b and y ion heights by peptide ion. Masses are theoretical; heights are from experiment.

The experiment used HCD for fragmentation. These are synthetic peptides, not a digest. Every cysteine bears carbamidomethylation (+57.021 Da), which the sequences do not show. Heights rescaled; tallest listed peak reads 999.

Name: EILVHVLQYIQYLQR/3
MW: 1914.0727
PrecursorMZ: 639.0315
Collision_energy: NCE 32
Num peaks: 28
175.12 103 y1
208.63 6 y3++
243.13 44 b2
303.18 104 y2
354.20 12 y5++
356.22 23 b3
410.74 9 y6++
416.26 180 y3
455.29 8 b4
466.78 29 b8++
548.31 31 b9++
579.32 503 y4
592.35 60 b5
691.41 108 b6
707.38 999 y5
730.90 68 y11++
780.44 28 y12++
804.50 92 b7
820.47 244 y6
836.98 55 y13++
932.56 235 b8
983.53 175 y7
1095.62 210 b9
1111.59 62 y8
1208.70 32 b10
1224.67 67 y9
1323.74 30 y10
1336.76 9 b11

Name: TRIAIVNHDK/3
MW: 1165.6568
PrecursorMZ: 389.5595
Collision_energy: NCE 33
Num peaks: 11
147.11 772 y1
186.12 412 b3++
258.16 296 b2
262.14 122 y2
371.24 374 b3
399.20 195 y3
442.28 999 b4
513.24 229 y4
555.36 490 b5
612.31 144 y5
768.47 107 b7

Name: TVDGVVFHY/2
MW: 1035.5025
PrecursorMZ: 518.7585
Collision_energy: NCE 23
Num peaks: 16
182.08 35 y1
201.12 365 b2
316.15 52 b3
319.14 50 y2
373.17 19 b4
418.70 4 y7++
428.22 6 b8++
466.21 47 y3
468.23 16 y8++
472.24 19 b5
565.28 103 y4
571.31 5 b6
664.35 22 y5
721.37 114 y6
836.39 999 y7
935.46 17 y8

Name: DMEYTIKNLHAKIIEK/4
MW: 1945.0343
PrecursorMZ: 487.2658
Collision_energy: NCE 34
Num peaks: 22
147.11 999 y1
247.07 86 b2
276.16 126 y2
315.71 12 y5++
351.23 53 y6++
389.24 111 y3
419.76 95 y7++
469.96 67 y12+++
476.30 19 y8++
502.32 112 y4
524.32 136 y13+++
533.32 119 y9++
567.33 63 y14+++
597.37 218 y10++
611.01 19 y15+++
630.42 72 y5
653.91 77 y11++
701.46 94 y6
704.44 144 y12++
785.97 25 y13++
838.51 42 y7
1065.64 26 y9

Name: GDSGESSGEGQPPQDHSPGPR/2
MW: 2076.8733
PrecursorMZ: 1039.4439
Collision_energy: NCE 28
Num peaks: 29
329.19 8 y3
426.25 201 y4
446.15 20 b5
513.28 100 y5
533.18 25 b6
544.27 51 y10++
620.22 30 b7
636.81 8 y12++
650.34 131 y6
677.24 10 b8
729.84 39 y14++
765.36 48 y7
773.36 48 y15++
806.28 83 b9
816.87 119 y16++
863.30 35 b10
881.39 10 y17++
909.90 37 y18++
953.42 370 y19++
990.48 82 y9
991.36 300 b11
1087.53 999 y10
1215.59 35 y11
1272.61 107 y12
1401.65 7 y13
1428.55 19 b15
1458.67 27 y14
1565.61 23 b16
1652.64 23 b17

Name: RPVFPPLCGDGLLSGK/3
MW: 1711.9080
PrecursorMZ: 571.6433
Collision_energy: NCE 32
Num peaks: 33
147.11 50 y1
204.13 54 y2
250.65 30 b4++
254.16 11 b2
291.17 160 y3
299.18 500 b5++
347.71 103 b6++
353.23 73 b3
404.25 123 b7++
404.25 123 y4
453.72 59 y9++
484.26 24 b8++
500.30 999 b4
512.77 5 b9++
517.33 16 y5
558.79 23 y11++
570.29 7 b10++
574.36 115 y6
597.35 45 b5
598.80 11 b11++
607.32 103 y12++
655.34 5 b12++
689.38 58 y7
694.40 4 b6
746.40 271 y8
755.40 4 b14++
783.91 4 b15++
807.49 244 b7
906.43 281 y9
967.52 7 b8
1019.52 47 y10
1116.57 48 y11
1196.59 12 b11